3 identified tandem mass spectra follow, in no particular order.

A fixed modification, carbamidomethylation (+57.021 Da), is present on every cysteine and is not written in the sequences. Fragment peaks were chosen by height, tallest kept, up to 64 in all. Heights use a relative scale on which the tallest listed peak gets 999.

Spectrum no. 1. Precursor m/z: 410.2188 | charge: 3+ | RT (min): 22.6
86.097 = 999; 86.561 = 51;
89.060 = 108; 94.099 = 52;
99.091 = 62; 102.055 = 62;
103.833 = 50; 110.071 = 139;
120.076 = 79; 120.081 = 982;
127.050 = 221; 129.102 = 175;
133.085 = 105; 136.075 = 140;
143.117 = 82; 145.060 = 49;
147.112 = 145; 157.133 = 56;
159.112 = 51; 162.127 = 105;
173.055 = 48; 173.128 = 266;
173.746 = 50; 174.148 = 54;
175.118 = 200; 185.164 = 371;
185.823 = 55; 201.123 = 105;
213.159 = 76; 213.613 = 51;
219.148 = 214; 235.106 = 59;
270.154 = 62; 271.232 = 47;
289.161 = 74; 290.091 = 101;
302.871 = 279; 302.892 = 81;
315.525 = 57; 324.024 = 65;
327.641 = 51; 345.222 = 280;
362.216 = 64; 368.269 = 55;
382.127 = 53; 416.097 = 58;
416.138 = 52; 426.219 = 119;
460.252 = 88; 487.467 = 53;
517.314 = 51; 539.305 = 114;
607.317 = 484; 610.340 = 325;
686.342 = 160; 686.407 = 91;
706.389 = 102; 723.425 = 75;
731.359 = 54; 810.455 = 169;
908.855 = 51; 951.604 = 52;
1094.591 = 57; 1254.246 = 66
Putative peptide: GDFVSLALHNR
Conf.: almost certain, 99%
Lower-ranked matches: none
Fragment assignments:
175.118,y1 +R
289.161,y2 +N
426.219,y3 +H
213.613,y3(2+)
539.305,y4 +L
270.154,y4(2+)
610.340,y5 +A
723.425,y6 +L
362.216,y6(2+)
810.455,y7 +S
173.055,b2 +GD
706.389,y6-NH3
145.060,a2
173.128,int(SL-CO)
201.123,int(SL)
86.097,imm L/I
110.071,imm H
120.081,imm F

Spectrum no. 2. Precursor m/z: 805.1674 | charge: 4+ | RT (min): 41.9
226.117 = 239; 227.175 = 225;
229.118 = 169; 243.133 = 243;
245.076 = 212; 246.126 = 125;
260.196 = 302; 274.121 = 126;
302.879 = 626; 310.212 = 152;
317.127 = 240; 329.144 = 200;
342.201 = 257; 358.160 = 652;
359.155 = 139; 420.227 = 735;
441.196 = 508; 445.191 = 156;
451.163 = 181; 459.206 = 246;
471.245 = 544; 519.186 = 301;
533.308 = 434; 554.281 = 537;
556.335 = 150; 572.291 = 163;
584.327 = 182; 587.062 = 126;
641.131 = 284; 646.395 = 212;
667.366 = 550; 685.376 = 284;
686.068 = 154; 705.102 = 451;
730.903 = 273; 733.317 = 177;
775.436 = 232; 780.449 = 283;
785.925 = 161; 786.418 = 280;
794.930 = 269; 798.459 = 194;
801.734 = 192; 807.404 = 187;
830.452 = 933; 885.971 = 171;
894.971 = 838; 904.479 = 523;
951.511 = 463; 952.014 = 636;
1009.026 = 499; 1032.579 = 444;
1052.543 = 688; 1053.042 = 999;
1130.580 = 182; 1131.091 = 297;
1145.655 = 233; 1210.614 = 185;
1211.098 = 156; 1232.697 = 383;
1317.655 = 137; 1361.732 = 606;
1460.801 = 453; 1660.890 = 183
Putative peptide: ILDELTLCRSDLEAQVESLKEELLCLK
Conf.: almost certain, 99%
Lower-ranked matches: none
Fragment assignments:
260.196,y2 +LK
420.227,y3 +C
533.308,y4 +L
646.395,y5 +L
775.436,y6 +E
904.479,y7 +E
1032.579,y8 +K
1145.655,y9 +L
1232.697,y10 +S
1361.732,y11 +E
1460.801,y12 +V
730.903,y12(2+)
794.930,y13(2+) +Q
830.452,y14(2+) +A
894.971,y15(2+) +E
951.511,y16(2+) +L
1009.026,y17(2+) +D
1052.543,y18(2+) +S
1210.614,y20(2+) +CR
807.404,y20(3+)
227.175,b2 +IL
342.201,b3 +D
471.245,b4 +E
584.327,b5 +L
685.376,b6 +T
798.459,b7 +L
785.925,y13-H2O(2+)
786.418,y13-NH3(2+)
885.971,y15-H2O(2+)
667.366,b6-H2O
780.449,b7-H2O
556.335,a5
229.118,int(LD)
243.133,int(EL)
245.076,int(DE)
246.126,int(LC-CO)
274.121,int(LC)
329.144,int(EAQ)
358.160,int(LDE)
445.191,int(SDLE)
459.206,int(DELT)
952.014,y16(2+) isotope
1053.042,y18(2+) isotope

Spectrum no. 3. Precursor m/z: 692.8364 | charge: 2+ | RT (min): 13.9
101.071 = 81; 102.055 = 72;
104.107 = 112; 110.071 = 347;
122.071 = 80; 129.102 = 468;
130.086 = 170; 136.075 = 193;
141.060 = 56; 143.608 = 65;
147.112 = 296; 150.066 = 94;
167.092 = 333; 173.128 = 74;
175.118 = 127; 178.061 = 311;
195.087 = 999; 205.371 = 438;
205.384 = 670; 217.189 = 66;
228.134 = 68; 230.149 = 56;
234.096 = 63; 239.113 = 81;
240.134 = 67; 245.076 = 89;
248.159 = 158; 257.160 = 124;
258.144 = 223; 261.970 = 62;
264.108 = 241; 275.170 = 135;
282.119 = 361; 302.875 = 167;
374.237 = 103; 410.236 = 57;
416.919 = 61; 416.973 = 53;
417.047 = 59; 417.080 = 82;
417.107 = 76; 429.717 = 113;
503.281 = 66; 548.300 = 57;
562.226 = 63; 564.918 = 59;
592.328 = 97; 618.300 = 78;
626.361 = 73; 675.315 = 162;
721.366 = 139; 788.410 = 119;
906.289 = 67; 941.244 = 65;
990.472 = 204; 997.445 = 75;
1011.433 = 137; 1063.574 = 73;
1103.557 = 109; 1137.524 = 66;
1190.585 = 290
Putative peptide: GHSLSDGLDEVQK
Conf.: almost certain, 99%
Lower-ranked matches: none
Fragment assignments:
147.112,y1 +K
275.170,y2 +Q
374.237,y3 +V
503.281,y4 +E
618.300,y5 +D
788.410,y7 +GL
990.472,y9 +SD
1103.557,y10 +L
1190.585,y11 +S
195.087,b2 +GH
282.119,b3 +S
1011.433,b10
129.102,y1-H2O
130.086,y1-NH3
257.160,y2-H2O
258.144,y2-NH3
264.108,b3-H2O
167.092,a2
228.134,int(VQ)
245.076,int(DE)
101.071,imm Q
102.055,imm E
110.071,imm H

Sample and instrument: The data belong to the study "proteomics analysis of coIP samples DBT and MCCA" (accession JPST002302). The biological material was derived from Mus musculus. The peptides result from digestion with trypsin. Spectra were acquired by HCD fragmentation; the instrument was Q Exactive.